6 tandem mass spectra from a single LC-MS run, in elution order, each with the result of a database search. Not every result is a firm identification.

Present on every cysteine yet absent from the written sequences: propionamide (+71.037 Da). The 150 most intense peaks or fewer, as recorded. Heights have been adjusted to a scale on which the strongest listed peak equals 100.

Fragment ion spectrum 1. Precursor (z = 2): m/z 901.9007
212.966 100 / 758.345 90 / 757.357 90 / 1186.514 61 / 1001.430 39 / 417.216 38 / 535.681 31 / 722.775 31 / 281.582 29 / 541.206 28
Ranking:
#1 LVAGEM[Oxidation]GQN[Deamidated]EPDQGGQR (0.45)
#2 LVAGEM[Oxidation]GQNEPDQ[Deamidated]GGQR (0.35)
#3 LVAGEM[Oxidation]GQNEPDQGGQ[Deamidated]R (0.05)
Matched peaks for the first candidate:
417.216 → y_4
757.357 → y_7
1001.430 → y_9
1186.514 → y_11

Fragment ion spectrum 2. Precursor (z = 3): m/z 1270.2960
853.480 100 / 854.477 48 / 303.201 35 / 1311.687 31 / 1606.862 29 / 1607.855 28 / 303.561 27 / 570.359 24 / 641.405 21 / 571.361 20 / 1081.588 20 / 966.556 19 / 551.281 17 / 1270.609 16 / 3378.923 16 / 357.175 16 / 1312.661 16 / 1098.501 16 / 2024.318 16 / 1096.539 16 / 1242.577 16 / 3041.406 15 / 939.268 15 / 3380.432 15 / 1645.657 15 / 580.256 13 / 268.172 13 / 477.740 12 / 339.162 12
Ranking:
#1 ENLVGAEEASLEAPEVSSTEASPVVTEDIPDAPAVVGK picked at isotope +2 (0.90)
Matched peaks:
303.201 → y_3
339.162 → b_3-H2O
357.175 → b_3
551.281 → internal-PDAPAV
570.359 → y_6
571.361 → y_6 isotope
641.405 → y_7
853.480 → y_9
854.477 → y_9 isotope
966.556 → y_10
1081.588 → y_11
1242.577 → b_12
1311.687 → y_13
1606.862 → y_16
1607.855 → y_16 isotope

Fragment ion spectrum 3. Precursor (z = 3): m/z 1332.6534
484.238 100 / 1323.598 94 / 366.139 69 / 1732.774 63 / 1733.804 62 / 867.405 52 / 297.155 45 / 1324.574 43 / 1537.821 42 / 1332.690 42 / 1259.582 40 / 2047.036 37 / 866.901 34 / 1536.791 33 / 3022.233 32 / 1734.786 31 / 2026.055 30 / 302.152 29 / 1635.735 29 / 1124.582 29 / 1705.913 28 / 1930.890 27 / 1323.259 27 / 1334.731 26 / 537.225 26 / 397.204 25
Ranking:
#1 VMAVDALVTSHPLTTPANEVNTPAQISEM[Oxidation]FDTISYSK picked at isotope +2 (0.70)
#2 VMAVDALVTSHPLTTPAN[Deamidated]EVNTPAQISEM[Oxidation]FDTISYSK picked at isotope +1 (0.10)
#3 VMAVDALVTSHPLTTPANEVN[Deamidated]TPAQISEM[Oxidation]FDTISYSK picked at isotope +1 (0.05)
Matched peaks for the first candidate:
297.155 → internal-PAQ
302.152 → b_3
397.204 → y_3
484.238 → y_4
866.901 → y_15++
867.405 → y_15++ isotope
1124.582 → b_11
1323.598 → y_11
1334.731 → b_13
1536.791 → b_15
1635.735 → y_14
1732.774 → y_15
1930.890 → y_17-NH3
2047.036 → b_20

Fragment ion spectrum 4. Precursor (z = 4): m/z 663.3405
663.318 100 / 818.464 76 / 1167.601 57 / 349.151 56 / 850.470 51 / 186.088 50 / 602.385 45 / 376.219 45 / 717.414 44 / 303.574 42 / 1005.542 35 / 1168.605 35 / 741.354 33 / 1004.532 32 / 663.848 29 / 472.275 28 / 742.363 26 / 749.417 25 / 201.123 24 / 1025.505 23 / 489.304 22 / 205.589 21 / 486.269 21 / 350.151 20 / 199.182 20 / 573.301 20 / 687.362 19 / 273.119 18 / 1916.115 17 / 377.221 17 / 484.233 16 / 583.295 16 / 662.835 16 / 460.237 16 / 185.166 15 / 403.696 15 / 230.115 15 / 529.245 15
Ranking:
#1 ANSPFGLAIYGQYVYWTDLLTQK picked at isotope +2 (0.90)
Matched peaks:
186.088 → b_2
230.115 → internal-TQ
273.119 → b_3
349.151 → internal-YGQ
350.151 → internal-YW
376.219 → y_3
377.221 → y_3 isotope
472.275 → y_4-NH3
486.269 → internal-PFGLA
489.304 → y_4
602.385 → y_5
717.414 → y_6
741.354 → b_8-NH3
742.363 → b_8-NH3 isotope
818.464 → y_7
1004.532 → y_8
1005.542 → y_8 isotope
1167.601 → y_9
1168.605 → y_9 isotope

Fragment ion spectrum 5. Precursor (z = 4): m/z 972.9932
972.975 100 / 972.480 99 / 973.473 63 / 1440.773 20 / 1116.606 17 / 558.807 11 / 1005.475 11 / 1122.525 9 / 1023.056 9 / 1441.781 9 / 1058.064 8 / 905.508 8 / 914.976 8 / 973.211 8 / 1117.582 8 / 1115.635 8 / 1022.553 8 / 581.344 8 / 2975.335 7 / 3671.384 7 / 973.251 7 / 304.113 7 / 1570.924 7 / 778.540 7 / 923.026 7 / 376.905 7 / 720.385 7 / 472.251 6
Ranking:
#1 SDTIQTDYVVYMDELASFIGAKPNIPWLFLTDPK picked at isotope +1 (0.60)
Matched peaks:
304.113 → b_3
558.807 → y_9++
720.385 → y_6
905.508 → y_16++
1022.553 → y_18++
1023.056 → y_18++ isotope
1058.064 → y_19++
1116.606 → y_9
1122.525 → b_10
1440.773 → y_12
1441.781 → y_12 isotope

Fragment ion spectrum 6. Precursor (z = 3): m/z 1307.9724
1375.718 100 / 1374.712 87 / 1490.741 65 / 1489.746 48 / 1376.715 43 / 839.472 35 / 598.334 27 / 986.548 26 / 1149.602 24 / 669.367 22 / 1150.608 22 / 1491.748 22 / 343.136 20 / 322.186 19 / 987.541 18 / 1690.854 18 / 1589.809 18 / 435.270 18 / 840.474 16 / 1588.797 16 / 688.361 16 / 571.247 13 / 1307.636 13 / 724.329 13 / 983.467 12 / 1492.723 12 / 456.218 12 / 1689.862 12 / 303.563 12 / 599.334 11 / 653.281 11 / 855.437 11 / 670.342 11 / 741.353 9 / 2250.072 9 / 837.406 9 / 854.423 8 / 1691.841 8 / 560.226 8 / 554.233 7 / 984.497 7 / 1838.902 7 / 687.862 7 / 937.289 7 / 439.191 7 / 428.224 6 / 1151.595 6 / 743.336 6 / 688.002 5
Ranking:
#1 NNNIDVAIESIENMLTSENQTVDPQYFGLAYLFR picked at isotope +3 (0.85)
#2 NNNIDVAIESIENMLTSEN[Deamidated]QTVDPQYFGLAYLFR picked at isotope +2 (0.05)
Matched peaks for the first candidate:
322.186 → y_2
343.136 → b_3
428.224 → a_4
435.270 → y_3
439.191 → b_4-NH3
456.218 → b_4
571.247 → b_5
598.334 → y_4
599.334 → y_4 isotope
653.281 → b_6-NH3
669.367 → y_5
687.862 → y_11++
688.361 → y_11++ isotope
724.329 → b_7-NH3
741.353 → b_7
837.406 → b_8-NH3
839.472 → y_7
840.474 → y_7 isotope
854.423 → b_8
983.467 → b_9
986.548 → y_8
1149.602 → y_9
1150.608 → y_9 isotope
1374.712 → y_11
1375.718 → y_11 isotope
1376.715 → y_11 2nd isotope
1489.746 → y_12
1490.741 → y_12 isotope
1491.748 → y_12 2nd isotope
1588.797 → y_13
1589.809 → y_13 isotope
1689.862 → y_14
1690.854 → y_14 isotope

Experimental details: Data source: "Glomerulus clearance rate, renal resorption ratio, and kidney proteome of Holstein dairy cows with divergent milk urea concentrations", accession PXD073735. The sample was prepared from Bos taurus. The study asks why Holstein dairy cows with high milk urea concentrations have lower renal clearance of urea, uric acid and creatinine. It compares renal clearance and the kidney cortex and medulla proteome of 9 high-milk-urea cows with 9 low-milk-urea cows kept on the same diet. Sample details: strain: German Holstein; material: kidney cortex and medulla; medium: total mixed ration, 15% crude protein. Protein cleavage by trypsin. The peptides were measured on Q Exactive HF.